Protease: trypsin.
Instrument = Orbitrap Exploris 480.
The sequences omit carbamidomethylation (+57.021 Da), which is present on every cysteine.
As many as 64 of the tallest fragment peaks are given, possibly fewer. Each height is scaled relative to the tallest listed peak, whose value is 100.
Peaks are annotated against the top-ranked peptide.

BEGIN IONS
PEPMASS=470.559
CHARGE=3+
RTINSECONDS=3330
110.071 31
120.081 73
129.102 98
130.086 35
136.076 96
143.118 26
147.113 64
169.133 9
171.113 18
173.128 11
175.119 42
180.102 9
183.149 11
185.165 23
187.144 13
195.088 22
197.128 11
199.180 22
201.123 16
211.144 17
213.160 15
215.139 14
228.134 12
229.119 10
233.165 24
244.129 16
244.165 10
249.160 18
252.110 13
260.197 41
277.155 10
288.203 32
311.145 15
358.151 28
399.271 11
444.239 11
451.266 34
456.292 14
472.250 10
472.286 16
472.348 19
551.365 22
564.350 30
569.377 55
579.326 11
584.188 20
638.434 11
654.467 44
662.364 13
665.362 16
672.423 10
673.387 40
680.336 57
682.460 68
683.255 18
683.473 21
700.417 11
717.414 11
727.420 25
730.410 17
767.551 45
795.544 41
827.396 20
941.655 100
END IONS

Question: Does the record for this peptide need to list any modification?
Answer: No.

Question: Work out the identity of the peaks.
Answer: Imm-H at 110.071, Imm-Y at 136.076, y1 at 175.119, b2 at 252.110, y2 at 288.203, y3 at 451.266, y4 at 564.350, b5 at 584.188, b6 at 683.255, y5 at 727.420

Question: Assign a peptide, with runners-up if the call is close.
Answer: NHCDGVYLYLR
ID confidence: 99%

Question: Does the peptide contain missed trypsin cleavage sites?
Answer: No.

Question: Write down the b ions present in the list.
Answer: b2, b5 and b6.

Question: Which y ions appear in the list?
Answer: y1, y2, y3, y4 and y5.

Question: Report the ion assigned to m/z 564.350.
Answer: Assignment for m/z 564.350: y4, i.e. the last 4 residues (LYLR), charge 1+.